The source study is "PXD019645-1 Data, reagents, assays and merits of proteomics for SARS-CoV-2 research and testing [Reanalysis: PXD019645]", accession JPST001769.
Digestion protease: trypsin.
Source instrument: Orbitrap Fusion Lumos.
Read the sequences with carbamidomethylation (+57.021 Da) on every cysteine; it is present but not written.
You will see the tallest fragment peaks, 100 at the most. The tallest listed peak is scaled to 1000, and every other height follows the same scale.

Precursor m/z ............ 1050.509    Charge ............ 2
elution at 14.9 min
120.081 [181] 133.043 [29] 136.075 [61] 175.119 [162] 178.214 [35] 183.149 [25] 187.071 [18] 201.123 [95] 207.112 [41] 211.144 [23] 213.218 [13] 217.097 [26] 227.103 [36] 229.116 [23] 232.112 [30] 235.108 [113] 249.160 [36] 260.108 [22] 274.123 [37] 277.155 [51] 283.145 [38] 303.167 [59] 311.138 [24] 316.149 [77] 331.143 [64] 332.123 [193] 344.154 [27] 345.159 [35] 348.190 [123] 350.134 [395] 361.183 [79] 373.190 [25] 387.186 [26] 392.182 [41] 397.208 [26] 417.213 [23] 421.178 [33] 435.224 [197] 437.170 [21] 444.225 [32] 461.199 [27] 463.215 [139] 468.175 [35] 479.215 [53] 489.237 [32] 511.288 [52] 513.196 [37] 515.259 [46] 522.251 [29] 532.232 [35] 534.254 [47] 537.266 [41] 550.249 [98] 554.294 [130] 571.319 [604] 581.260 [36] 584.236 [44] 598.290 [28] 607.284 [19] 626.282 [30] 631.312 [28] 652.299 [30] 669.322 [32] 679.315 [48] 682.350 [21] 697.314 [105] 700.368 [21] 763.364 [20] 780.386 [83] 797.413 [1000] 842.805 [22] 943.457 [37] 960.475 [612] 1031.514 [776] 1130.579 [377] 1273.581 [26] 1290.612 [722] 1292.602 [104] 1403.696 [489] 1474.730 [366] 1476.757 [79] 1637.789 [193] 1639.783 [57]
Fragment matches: 120.081 is F immonium, 133.043 is C(cam) immonium, 136.075 is Y immonium, 175.119 is y1, 183.149 is PL-CO internal, 187.071 is GE internal, 201.123 is DI-CO internal, 207.112 is a2, 211.144 is PL internal, 217.097 is b2-H2O, 227.103 is PE internal, 229.116 is DI internal, 232.112 is CV-CO internal, 235.108 is b2, 249.160 is IY-CO internal, 260.108 is CV internal, 274.123 is LC internal, 277.155 is IY internal, 316.149 is SDI internal, 331.143 is CVA internal, 332.123 is b3-H2O, 344.154 is y3-NH3, 345.159 is ALC internal, 348.190 is IYA internal, 350.134 is b3, 361.183 is y3, 373.190 is LCV internal, 392.182 is DIY internal, 397.208 is EPLG internal, 435.224 is a4, 444.225 is ALCV internal, 461.199 is AYPE internal, 463.215 is b4, 479.215 is SDIY internal, 554.294 is y5-NH3, 571.319 is y5, 598.290 is a5, 626.282 is b5, 669.322 is a6, 679.315 is b6-H2O, 682.350 is y6-H2O, 697.314 is b6, 700.368 is y6, 780.386 is y7-NH3, 797.413 is y7, 943.457 is y8-NH3, 960.475 is y8, 1031.514 is y9, 1130.579 is y10, 1273.581 is y11-NH3, 1290.612 is y11, 1403.696 is y12, 1474.730 is y13, 1637.789 is y14
Call: FSDIYALCVAYPEPLGER, probability 99%
Molecular formula: C96H142N22O29S; Theoretical neutral mass: 2099.0034 Da; Explained intensity: 88%; Cleavages seen: 14 of 17; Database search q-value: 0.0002; Neutral mass: 2099.003 Da; Residues the ladder does not order: F1-S2, P14-L15, G16-E17